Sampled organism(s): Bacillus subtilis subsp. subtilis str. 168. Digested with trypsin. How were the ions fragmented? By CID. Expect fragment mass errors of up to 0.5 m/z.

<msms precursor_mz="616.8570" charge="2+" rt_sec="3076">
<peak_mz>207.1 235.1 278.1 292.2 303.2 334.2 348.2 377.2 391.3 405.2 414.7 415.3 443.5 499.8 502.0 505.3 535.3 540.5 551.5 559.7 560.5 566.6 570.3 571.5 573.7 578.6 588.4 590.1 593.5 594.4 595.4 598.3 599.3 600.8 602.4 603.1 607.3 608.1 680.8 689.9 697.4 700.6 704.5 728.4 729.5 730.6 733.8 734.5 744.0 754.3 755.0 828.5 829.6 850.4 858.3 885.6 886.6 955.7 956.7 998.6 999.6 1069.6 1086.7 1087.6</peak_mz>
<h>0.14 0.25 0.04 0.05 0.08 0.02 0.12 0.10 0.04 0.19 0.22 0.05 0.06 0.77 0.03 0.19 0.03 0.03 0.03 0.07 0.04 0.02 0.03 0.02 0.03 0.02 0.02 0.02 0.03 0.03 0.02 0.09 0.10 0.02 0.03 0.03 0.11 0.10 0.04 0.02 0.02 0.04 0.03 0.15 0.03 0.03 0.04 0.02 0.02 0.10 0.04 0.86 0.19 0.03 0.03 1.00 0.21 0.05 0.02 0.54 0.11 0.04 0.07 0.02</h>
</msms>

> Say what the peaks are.
y2 +MK	278.1
y3 +I	391.3
y4 +N	505.3
y7 +PLL	828.5
y7++	414.7
y8 +G	885.6
y9 +L	998.6
y9++	499.8
y10++ +A	535.3
b2 +YA	235.1
b3 +L	348.2
b4 +G	405.2
b7 +PLL	728.4
b10 +NIM	1086.7
a2	207.1
a4	377.2
b7 M+1	729.5
y7 M+1	829.6
y8 M+1	886.6
y9 M+1	999.6
b10 M+1	1087.6

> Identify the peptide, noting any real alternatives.
YALGPLLNIMK
Chance of being right: 0.99
Close rivals: -

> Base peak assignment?
For m/z 885.6, the assignment is y8: the last 8 residues (GPLLNIMK), charge 1+.

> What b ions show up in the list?
b2, b3, b4, b7 and b10.

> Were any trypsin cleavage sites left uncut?
No, none.

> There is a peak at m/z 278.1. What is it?
That peak, m/z 278.1, is y2: the last 2 residues (MK), charge 1+.